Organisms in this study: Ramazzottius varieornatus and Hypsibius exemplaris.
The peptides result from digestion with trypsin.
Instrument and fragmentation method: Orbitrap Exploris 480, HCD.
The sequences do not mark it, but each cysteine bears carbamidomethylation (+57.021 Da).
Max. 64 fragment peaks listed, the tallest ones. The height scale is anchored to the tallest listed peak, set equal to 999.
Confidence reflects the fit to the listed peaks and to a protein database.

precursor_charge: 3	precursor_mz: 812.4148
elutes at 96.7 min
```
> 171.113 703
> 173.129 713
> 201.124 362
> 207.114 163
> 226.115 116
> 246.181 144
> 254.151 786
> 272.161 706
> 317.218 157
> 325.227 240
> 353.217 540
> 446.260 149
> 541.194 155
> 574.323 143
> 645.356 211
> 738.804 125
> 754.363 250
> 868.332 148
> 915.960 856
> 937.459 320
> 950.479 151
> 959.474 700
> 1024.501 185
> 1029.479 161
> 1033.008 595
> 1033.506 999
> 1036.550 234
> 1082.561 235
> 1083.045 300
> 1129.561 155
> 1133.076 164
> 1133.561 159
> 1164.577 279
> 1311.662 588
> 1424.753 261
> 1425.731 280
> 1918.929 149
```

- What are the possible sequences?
  AVTVFSPDGHLFQVEYAQEAVK [99%]

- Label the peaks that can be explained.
  171.11 = b2; 173.13 = VT-CO internal; 201.12 = VT internal; 246.18 = y2; 254.15 = b3-H2O; 272.16 = b3; 317.22 = y3; 353.22 = b4-H2O; 446.26 = y4; 574.32 = y5; 645.36 = y6; 915.96 = y16^2+; 937.46 = y8; 950.48 = y17-H2O^2+; 959.47 = y17^2+; 1024.50 = y18-NH3^2+; 1033.01 = y18^2+; 1033.51 = y18^2+ 13C; 1036.55 = y9; 1082.56 = y19^2+; 1133.08 = y20^2+; 1164.58 = y10; 1311.66 = y11; 1424.75 = y12

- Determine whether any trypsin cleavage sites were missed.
  Zero.

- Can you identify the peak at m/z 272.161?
  The ion b3 gives the peak at m/z 272.161; it corresponds to the first 3 residues (AVT), charge 1+.

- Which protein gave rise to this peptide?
  Proteasome subunit alpha type (RvY_06844-1, A0A1D1V9I6, Ramazzottius varieornatus), residues 10 to 31.

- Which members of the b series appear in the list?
  b2 and b3.